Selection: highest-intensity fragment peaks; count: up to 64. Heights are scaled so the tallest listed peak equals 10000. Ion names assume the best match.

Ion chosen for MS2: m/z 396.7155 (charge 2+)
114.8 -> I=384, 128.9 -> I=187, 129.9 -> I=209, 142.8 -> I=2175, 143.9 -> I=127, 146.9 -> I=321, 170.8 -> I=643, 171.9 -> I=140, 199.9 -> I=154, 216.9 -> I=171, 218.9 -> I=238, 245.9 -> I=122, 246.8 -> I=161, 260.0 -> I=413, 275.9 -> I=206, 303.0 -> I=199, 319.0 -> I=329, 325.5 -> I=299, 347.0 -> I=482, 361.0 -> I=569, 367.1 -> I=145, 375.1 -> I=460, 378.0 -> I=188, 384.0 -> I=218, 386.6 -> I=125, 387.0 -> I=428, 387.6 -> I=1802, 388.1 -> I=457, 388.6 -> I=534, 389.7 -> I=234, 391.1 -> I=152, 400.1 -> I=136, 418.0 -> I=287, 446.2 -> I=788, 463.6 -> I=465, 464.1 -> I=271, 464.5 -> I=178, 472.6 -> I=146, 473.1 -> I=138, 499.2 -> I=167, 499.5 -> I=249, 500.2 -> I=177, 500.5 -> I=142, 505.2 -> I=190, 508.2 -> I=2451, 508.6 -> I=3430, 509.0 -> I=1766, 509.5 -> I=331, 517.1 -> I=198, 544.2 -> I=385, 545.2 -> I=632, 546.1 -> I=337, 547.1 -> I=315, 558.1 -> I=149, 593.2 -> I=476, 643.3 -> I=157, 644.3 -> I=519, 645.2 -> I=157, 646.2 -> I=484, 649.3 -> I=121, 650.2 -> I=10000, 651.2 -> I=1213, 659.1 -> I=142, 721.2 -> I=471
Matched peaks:
146.9 → y1 +K
275.9 → y2 +E
375.1 → y3 +V
446.2 → y4 +A
593.2 → y5 +F
650.2 → y6 +G
325.5 → y6 2+
721.2 → y7 +A
142.8 → b2 +AA
347.0 → b4 +GF
418.0 → b5 +A
646.2 → b7 +VE
387.6 → parent-H2O 2+
651.2 → y6 isotope
Plausible peptides:
1. AAGFAVEK | firm
Modified residues: none
Elemental formula: C36H57N9O11
Calculated monoisotopic mass: 791.4178 Da
Mass error: -1.6 ppm
Matched intensity: 49%
Bond coverage: 7 of 7

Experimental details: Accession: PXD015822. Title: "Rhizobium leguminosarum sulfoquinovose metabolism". This one is from Rhizobium cf. leguminosarum. The study examines how Rhizobium leguminosarum metabolises sulfoquinovose by comparing whole-cell proteomes of cultures grown with and without sulfoquinovose. Five biological replicates per growth condition were analysed by label-free quantification. Cleavage enzyme: trypsin. Fragment spectra were generated by CID and measured on LTQ Orbitrap Elite. Fragment tolerance: 0.5 m/z.